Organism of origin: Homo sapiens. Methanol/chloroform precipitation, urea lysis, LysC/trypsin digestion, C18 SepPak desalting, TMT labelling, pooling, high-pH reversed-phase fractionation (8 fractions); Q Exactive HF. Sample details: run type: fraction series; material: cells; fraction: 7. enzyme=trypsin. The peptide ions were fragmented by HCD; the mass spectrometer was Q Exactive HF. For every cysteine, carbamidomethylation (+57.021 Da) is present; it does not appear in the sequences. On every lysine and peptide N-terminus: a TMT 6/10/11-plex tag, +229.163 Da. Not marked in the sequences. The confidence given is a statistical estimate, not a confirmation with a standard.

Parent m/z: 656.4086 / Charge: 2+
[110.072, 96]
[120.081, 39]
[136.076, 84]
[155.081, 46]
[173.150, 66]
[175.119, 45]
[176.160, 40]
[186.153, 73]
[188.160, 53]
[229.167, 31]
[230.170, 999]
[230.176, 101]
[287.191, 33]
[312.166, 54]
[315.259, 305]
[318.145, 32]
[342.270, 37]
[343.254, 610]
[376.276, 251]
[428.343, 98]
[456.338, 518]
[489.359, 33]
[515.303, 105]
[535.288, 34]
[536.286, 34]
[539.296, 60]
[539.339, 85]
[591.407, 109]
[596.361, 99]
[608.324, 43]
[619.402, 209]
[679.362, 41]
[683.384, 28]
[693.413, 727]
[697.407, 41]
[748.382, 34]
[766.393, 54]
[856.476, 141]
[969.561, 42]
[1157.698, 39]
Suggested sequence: LLYPGYK
ID confidence: near certain
Formula: C59[13C]8H104N10[15N]2O14
Calculated monoisotopic mass: 1310.8004 Da
Precursor error: +1.7 ppm
Bond coverage: 6 of 6
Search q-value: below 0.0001
Protein match: Rab3 GTPase-activating protein non-catalytic subunit (RAB3GAP2, Q9H2M9)
Residues: 497-503
Fragment matches:
imm(Y): 136.076
internal-PG: 155.081
intact tag: 230.170
a1: 315.259
internal-YPG: 318.145
b1: 343.254
y1: 376.276
a2: 428.343
b2: 456.338
y2: 539.339
a3: 591.407
y3: 596.361
b3: 619.402
y4: 693.413
y5: 856.476
y6: 969.561